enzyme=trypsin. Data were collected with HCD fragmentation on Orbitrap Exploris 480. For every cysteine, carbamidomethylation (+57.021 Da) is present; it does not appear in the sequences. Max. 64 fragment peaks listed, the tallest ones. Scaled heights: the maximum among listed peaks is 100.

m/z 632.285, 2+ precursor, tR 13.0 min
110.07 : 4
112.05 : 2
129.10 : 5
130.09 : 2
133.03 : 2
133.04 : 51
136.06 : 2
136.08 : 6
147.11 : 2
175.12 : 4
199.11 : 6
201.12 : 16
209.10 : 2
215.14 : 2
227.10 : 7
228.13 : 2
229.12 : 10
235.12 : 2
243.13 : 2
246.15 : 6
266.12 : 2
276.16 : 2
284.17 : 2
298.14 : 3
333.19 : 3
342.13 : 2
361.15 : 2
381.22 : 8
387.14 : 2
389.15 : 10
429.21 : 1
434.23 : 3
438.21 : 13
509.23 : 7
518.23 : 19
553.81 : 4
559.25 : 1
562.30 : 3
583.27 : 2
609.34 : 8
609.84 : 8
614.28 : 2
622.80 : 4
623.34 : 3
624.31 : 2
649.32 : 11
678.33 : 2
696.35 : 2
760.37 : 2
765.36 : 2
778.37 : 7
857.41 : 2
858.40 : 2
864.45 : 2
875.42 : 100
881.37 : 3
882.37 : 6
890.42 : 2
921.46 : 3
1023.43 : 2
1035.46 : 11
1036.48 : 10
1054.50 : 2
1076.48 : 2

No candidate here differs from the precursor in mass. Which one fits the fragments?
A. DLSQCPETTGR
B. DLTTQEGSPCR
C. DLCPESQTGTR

C (DLCPESQTGTR).

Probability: 0.99
Fragment assignments:
- 175.12: y1 +R
- 333.19: y3 +GT
- 434.23: y4 +T
- 562.30: y5 +Q
- 649.32: y6 +S
- 778.37: y7 +E
- 875.42: y8 +P
- 438.21: y8++
- 1035.46: y9 +C
- 518.23: y9++
- 229.12: b2 +DL
- 389.15: b3 +C
- 857.41: y8-H2O
- 858.40: y8-NH3
- 429.21: y8-H2O++
- 509.23: y9-H2O++
- 201.12: a2
- 361.15: a3
- 199.11: int PE-CO
- 227.10: int PE
- 387.14: int CPE
- 133.04: imm. C(cam)